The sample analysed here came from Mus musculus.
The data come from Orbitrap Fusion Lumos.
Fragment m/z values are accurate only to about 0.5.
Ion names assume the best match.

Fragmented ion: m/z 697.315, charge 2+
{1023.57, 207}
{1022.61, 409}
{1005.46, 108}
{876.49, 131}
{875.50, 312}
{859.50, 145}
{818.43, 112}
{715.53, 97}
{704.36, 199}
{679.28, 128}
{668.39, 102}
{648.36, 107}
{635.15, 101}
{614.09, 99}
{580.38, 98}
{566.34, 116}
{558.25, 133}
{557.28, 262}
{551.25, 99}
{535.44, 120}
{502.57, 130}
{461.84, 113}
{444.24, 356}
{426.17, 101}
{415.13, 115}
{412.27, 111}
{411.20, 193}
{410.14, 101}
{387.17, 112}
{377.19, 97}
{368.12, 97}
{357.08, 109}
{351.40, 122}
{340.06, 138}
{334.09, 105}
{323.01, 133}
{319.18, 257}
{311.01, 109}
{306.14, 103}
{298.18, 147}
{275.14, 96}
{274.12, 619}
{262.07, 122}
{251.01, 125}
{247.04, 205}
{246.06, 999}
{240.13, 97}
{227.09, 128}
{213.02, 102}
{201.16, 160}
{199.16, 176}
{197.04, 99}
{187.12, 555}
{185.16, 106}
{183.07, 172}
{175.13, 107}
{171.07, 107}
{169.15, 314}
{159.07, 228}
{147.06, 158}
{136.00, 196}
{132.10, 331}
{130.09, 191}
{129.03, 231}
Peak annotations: 129.03 [y1-H2O] | 147.06 [y1] | 159.07 [immonium W] | 246.06 [a2] | 262.07 [y2] | 274.12 [b2] | 444.24 [y4-H3PO4] | 557.28 [y5-H3PO4] | 648.36 [precursor-H3PO4²⁺] | 704.36 [y6-H3PO4] | 818.43 [y7-H3PO4] | 875.50 [y8-H3PO4] | 876.49 [y8-H3PO4 iso1] | 1022.61 [y9-H3PO4] | 1023.57 [y9-H3PO4 iso1]
First choice: SWFGNFIS[+79.9663]LDK, probability 0.99
Molecular formula: C63H89N14O20P
Theoretical neutral mass: 1392.6115 Da
Cleavages seen: 3 of 10
From protein: Serine/threonine-protein kinase BRSK1 (Brsk1, Q5RJI5)
Location: 594-604
Species: Mus musculus
Order taken from the database: S1-W2, F3-L9